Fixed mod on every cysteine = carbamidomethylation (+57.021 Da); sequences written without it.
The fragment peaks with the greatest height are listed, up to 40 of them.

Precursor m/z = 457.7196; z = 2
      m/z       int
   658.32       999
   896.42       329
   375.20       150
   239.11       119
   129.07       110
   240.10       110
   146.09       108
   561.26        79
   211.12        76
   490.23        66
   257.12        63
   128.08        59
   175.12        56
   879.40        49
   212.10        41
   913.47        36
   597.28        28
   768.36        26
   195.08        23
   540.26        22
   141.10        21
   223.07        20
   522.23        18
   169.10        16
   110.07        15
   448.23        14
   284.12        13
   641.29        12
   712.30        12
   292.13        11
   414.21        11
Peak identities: 175.12 y1 +R, 375.20 y3 +AE, 490.23 y4 +D, 561.26 y5 +A, 658.32 y6 +P, 257.12 b2 +QQ, 641.29 y6-NH3, 768.36 y7-H2O, 239.11 b2-H2O, 240.10 b2-NH3, 522.23 b5-H2O, 141.10 internal PA-CO, 169.10 internal PA, 284.12 internal PAD
Likeliest peptide: QQPADAER 0.99
Molecular formula: C36H59N13O15
Calculated monoisotopic mass: 913.4254 Da
Error: -0.8 ppm
Share of listed intensity explained: 64%

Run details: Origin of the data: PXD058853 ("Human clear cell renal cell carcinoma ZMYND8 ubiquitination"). The sample derives from Homo sapiens. Sample details: strain: HEK293T; material: cell lysate immunoprecipitate; genotype: overexpression of tagged ZMYND8, ubiquitin and SPOP. Protein cleavage by trypsin. The mass spectrometer was LTQ Orbitrap Elite. Fragment peaks have been charge-reduced to 1+ wherever their charge could be determined.